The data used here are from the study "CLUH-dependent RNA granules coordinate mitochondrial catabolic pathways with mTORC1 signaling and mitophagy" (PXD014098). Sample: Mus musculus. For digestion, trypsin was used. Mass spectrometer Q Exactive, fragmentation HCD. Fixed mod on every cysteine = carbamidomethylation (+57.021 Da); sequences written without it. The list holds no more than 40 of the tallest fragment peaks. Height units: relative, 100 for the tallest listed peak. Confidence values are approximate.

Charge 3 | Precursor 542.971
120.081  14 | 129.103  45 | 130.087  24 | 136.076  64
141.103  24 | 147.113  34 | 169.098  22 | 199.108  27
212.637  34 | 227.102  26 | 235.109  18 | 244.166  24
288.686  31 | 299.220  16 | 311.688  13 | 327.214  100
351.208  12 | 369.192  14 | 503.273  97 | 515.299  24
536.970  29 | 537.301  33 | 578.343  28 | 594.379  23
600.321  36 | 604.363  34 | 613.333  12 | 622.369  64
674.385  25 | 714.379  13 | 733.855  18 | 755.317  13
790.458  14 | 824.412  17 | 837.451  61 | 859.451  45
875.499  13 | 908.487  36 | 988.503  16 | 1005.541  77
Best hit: RAVPPTPAYELREK
Certainty: very high
Elemental formula: C73H119N21O21; Monoisotopic mass: 1625.8889 Da; Matched intensity: 72%; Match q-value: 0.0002; From protein: Malonyl-CoA decarboxylase, mitochondrial (Mlycd, Q99J39); Neutral mass: 1625.891 Da; Order not fixed by the main ion series: R1-V3, P5-T6, E10-E13
Ions assigned: 327.214 (b3), 503.273 (y8^2+), 1005.541 (y8), 136.076 (Imm-Y), 622.369 (b6), 837.451 (y6), 129.103 (y1-18), 908.487 (y7), 147.113 (y1), 212.637 (b4^2+), 604.363 (b6-18), 537.301 (parent-17^3+), 536.970 (parent-18^3+), 199.108 (int. PT), 674.385 (y5), 141.103 (int. PA-28), 130.087 (y1-17), 169.098 (int. PA), 235.109 (int. AY), 988.503 (y8-17), 299.220 (a3), 790.458 (b8), 311.688 (b6^2+), 351.208 (b7-18^2+)